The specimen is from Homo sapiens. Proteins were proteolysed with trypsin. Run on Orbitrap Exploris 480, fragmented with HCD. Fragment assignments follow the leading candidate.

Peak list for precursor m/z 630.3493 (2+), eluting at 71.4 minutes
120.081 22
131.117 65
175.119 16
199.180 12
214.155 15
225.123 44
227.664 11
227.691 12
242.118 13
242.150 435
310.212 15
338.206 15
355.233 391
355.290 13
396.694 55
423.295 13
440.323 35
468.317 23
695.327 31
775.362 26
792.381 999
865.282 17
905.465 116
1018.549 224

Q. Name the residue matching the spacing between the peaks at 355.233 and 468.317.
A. The observed gap, 113.084, agrees with the residue mass of leucine or isoleucine (L/I), 113.084.

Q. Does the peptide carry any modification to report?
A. Yes, it is modified: carbamidomethylation on C8.

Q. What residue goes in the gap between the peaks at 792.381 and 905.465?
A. Gap: 113.084 | Match: leucine or isoleucine (L/I) | Residue mass: 113.084

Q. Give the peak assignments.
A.
175.119,y1
695.327,y6
792.381,y7
396.694,y7++
905.465,y8
1018.549,y9
242.150,b2
355.233,b3
468.317,b4
775.362,y7-NH3
225.123,b2-NH3
338.206,b3-NH3
214.155,a2
440.323,a4
120.081,Imm-F

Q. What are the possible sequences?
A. LQLIPGVC[Carbamidomethyl]GFR
Probability: 0.99